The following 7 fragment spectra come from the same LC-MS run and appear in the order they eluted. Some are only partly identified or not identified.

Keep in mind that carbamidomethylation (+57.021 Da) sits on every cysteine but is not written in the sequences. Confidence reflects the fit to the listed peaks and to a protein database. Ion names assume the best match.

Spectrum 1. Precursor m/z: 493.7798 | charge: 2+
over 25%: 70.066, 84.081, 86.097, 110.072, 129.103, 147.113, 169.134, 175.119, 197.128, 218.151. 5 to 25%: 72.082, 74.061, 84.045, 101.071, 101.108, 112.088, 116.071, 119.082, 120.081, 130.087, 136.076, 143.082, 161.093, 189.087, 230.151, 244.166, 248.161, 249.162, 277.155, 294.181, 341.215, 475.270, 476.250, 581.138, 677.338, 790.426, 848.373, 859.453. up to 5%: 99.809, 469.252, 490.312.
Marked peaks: none
Top hit: no confident match

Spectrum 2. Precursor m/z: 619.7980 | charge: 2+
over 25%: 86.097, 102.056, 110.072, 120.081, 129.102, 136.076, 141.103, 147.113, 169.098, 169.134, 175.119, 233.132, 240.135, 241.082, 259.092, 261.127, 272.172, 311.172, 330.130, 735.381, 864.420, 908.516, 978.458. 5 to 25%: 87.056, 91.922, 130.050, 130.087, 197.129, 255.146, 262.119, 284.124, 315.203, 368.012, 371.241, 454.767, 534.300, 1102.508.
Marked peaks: none
Top hit: unassigned

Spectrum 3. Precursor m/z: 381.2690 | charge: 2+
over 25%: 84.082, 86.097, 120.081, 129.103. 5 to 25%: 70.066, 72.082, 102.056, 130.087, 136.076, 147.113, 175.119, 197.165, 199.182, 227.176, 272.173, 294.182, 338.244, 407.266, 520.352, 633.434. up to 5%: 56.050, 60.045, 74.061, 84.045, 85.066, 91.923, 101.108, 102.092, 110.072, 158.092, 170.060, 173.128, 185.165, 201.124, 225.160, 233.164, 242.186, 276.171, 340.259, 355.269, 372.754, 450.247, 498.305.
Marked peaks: none
Top hit: unassigned

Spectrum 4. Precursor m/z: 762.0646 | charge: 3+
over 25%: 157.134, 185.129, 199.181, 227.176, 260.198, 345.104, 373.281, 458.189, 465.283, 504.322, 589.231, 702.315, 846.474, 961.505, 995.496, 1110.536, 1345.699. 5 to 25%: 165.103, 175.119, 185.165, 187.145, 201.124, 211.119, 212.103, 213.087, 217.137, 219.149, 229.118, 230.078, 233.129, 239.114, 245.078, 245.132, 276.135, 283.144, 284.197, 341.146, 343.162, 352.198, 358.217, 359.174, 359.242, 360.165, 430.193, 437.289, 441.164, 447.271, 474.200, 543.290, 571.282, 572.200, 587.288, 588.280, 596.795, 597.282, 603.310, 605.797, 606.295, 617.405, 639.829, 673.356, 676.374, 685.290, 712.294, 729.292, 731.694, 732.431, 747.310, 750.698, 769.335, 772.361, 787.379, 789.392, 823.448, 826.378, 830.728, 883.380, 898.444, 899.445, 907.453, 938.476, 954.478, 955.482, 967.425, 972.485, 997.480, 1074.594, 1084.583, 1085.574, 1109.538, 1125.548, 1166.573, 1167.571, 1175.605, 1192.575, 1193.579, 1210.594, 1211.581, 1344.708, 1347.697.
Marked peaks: none
Top hit: no confident match

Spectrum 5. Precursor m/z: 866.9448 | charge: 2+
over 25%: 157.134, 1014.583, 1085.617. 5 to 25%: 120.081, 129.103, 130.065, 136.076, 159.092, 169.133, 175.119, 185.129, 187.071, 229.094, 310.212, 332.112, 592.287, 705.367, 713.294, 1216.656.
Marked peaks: none
Top hit: none found

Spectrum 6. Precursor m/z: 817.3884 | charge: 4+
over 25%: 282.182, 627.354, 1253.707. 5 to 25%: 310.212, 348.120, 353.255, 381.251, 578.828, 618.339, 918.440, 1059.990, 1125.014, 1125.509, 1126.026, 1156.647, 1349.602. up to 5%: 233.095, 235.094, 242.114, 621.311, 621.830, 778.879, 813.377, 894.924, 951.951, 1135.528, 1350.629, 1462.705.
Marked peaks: none
Top hit: unidentified

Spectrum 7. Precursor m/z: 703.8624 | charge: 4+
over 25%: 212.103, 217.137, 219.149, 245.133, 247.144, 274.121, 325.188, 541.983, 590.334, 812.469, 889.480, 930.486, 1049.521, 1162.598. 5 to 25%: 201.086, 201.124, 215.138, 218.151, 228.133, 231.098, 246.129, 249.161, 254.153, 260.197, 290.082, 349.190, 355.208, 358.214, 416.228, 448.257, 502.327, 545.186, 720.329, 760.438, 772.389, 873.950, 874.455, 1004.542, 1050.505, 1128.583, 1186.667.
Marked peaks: none
Top hit: unassigned

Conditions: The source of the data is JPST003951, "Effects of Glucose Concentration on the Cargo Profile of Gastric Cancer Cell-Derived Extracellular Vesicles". The origin of the sample is Mus musculus. The study asks how glucose availability shapes the cargo of extracellular vesicles released by gastric cancer cells. GAN-KP mouse gastric cancer cells were cultured in normal glucose, high glucose or long-term high glucose (a model of chronic diabetes), and EVs from the conditioned media were profiled by proteomics and transcriptomics. EVs isolated from conditioned media of GAN-KP cells; proteins analysed by LC-MS/MS on a Q Exactive and searched against SwissProt Mus musculus. Experimental condition: strain: GAN-KP gastric cancer cells; material: extracellular vesicles from conditioned medium. Cleaved with trypsin. Analysis was carried out on Q Exactive.